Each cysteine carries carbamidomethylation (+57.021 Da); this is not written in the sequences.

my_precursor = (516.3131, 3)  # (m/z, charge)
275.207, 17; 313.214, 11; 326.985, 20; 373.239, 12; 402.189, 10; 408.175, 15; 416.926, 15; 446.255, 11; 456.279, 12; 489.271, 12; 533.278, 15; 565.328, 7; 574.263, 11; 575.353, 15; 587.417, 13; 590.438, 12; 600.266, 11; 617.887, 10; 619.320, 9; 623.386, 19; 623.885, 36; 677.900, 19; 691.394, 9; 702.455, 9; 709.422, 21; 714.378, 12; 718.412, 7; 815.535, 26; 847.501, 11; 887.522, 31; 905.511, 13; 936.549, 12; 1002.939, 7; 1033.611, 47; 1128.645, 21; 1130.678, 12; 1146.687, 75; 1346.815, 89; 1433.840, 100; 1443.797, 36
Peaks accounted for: 275.207 (y2 +KK), 587.417 (y5 +KLA), 702.455 (y6 +D), 815.535 (y7 +I), 1033.611 (y9 +SM), 1146.687 (y10 +I), 623.386 (y11++ +V), 1346.815 (y12 +T), 1433.840 (y13 +S), 565.328 (y10-NH3++), 714.378 (b7-H2O)
Match: LSTVISMIDKLAKK
Match confidence: high
Molecular formula: C69H127N17O20S
Mass error: +0.7 ppm
Intensity explained: 49%
Cleavages seen: 9 of 13
Protein: Small ribosomal subunit protein bS20 (rpsT, A5FA35)
Position in protein: 48-61
Organism: Flavobacterium johnsoniae
Order not fixed by the main ion series: S6-M7, K10-A12

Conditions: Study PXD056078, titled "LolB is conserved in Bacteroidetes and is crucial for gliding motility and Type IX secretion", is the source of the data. Sample: Flavobacterium johnsoniae. Enzymatic digestion was performed using trypsin. The instrument was timsTOF Pro.